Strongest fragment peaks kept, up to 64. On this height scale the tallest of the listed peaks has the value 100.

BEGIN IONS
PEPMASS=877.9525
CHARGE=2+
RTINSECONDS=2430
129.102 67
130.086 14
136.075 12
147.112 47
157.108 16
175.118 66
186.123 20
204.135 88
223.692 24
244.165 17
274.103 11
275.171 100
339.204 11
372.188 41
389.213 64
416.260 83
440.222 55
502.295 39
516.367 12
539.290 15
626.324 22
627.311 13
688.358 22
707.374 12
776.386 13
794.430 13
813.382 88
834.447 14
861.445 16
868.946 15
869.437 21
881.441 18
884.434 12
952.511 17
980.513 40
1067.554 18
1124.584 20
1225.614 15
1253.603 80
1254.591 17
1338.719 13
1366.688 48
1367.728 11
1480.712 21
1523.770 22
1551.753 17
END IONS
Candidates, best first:
- RPADVSPASVSGELNAGK 0.99
Modifications: none | Molecular formula: C73H123N23O27 | Calculated mass: 1753.8959 Da | Precursor mass error: -3.1 ppm | Source protein: Ubiquitin carboxyl-terminal hydrolase 8 (Usp8, Q80U87) | Residues: 575-592 | Order taken from the database: R1-D4, P7-S9, G12-E13
Peak identities:
129.102	y1-H2O
130.086	y1-NH3
147.112	y1
186.123	y2-H2O
204.135	y2
274.103	int SGE
275.171	y3
372.188	y4-NH3
389.213	y4
440.222	b4
502.295	y5
539.290	b5
626.324	b6
627.311	b13++
688.358	y7
776.386	b16++
868.946	p-H2O++
869.437	p-NH3++
881.441	b9
952.511	a10
980.513	b10
1067.554	b11
1225.614	a13
1253.603	b13
1366.688	b14
1480.712	b15
1523.770	a16
1551.753	b16

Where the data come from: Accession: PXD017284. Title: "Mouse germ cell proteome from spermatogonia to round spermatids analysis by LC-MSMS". Taxon: Mus musculus. The sample: material: male germ cells; fraction: fraction 2. Enzymatic digestion was performed using trypsin. Acquisition details: instrument Q Exactive HF, fragmentation HCD.